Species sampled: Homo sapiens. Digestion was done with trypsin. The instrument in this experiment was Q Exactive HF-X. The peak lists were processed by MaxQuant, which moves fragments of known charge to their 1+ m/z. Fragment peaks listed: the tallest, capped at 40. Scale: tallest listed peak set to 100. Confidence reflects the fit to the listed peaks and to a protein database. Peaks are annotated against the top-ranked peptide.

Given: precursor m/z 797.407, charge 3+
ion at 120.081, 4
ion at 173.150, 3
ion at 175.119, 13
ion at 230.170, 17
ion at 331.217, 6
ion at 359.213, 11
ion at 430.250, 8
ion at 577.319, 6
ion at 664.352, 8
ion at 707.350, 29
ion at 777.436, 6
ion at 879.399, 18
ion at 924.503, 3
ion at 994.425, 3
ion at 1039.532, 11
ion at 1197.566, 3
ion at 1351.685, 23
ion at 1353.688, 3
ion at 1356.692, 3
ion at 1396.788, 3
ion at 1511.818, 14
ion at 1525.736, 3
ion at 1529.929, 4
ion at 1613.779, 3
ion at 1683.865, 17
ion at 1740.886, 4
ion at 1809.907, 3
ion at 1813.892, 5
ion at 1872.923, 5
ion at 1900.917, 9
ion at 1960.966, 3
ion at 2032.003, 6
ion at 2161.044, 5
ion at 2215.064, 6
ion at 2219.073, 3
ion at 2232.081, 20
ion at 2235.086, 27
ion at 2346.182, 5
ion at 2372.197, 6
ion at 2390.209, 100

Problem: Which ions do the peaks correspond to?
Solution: y1 (175.119); y6 (707.350); y8 (879.399); y9 (994.425); y10 (1351.685); y12 (1613.779); y14 (1813.892); y15 (1960.966); y16 (2032.003); b1 (359.213); b2 (430.250); b3 (577.319); b4 (664.352); b5 (777.436); b6 (924.503); b7 (1039.532); b8 (1396.788); b9 (1511.818); b11 (1683.865); b12 (1740.886); b13 (1900.917); a1 (331.217); a13 (1872.923); p (2390.209); F immonium (120.081); whole tag (230.170)

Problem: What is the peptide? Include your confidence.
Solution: [+229.1629]-EAFSLFDK[+229.1629]DGDGC[+57.0215]ITTR (confidence 99%)

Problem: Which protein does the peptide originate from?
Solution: Calmodulin-like protein 3 (CALML3, P27482), residues 15 to 31.